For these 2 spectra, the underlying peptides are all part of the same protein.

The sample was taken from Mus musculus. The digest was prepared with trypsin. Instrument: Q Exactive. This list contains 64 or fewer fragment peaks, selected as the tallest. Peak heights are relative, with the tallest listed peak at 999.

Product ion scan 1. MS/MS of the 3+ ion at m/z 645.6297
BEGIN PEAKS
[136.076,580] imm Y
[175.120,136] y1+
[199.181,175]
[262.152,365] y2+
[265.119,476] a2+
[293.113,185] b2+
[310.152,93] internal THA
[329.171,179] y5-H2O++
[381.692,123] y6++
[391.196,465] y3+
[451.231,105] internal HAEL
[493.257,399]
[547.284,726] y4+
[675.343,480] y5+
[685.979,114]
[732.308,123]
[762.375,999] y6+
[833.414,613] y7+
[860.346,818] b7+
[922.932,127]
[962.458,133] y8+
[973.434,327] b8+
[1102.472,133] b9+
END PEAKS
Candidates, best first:
- YEETHAELEASQK[+27.9949]ESR, probability 0.90

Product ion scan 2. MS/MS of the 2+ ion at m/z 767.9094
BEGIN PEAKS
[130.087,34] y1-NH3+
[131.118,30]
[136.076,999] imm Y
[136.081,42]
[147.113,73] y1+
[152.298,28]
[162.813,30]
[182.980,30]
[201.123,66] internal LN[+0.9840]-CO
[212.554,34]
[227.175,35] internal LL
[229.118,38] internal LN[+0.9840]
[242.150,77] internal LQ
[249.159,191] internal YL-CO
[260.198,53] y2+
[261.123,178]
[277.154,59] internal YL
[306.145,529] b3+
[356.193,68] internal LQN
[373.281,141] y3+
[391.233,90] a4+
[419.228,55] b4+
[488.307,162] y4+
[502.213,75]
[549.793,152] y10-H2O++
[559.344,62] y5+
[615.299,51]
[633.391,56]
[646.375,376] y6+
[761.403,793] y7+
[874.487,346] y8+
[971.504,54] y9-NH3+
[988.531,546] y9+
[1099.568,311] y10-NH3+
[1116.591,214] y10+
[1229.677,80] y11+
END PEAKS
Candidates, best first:
- AAYLQNLN[+0.9840]SADLLK, probability 0.99

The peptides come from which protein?
Myosin-1 (Myh1, Q5SX40).